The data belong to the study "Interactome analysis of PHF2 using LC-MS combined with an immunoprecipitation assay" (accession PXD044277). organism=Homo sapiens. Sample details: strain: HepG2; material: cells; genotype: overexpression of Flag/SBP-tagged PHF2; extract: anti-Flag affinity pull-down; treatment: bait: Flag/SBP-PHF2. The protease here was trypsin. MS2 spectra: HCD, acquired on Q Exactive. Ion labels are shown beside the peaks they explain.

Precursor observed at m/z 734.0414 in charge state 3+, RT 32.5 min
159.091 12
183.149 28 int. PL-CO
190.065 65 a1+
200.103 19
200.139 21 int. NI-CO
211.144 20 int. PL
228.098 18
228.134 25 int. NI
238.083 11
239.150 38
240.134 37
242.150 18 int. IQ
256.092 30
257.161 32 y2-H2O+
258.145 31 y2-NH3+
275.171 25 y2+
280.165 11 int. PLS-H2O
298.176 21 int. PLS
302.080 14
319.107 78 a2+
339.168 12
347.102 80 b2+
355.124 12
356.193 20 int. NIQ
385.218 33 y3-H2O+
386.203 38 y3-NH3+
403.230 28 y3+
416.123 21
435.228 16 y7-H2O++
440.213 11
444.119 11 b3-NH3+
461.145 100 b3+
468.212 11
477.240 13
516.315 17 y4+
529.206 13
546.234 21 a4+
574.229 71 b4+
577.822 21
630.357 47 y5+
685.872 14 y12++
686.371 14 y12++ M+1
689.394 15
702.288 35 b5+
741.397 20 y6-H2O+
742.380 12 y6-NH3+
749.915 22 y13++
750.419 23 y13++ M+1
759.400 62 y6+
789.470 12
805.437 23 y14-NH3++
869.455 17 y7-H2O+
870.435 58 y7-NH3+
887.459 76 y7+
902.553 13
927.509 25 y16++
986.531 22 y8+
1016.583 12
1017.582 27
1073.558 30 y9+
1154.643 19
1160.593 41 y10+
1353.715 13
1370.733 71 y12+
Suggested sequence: (+57.02)-C(+57.02)ENIQKPLSSVQENIQQK (likely); alternatively C(+57.02)E(+57.02)NIQKPLSSVQENIQQK (unlikely)
Same sequence; the site is what is uncertain.
Species: Homo sapiens; Measured neutral mass: 2199.102 Da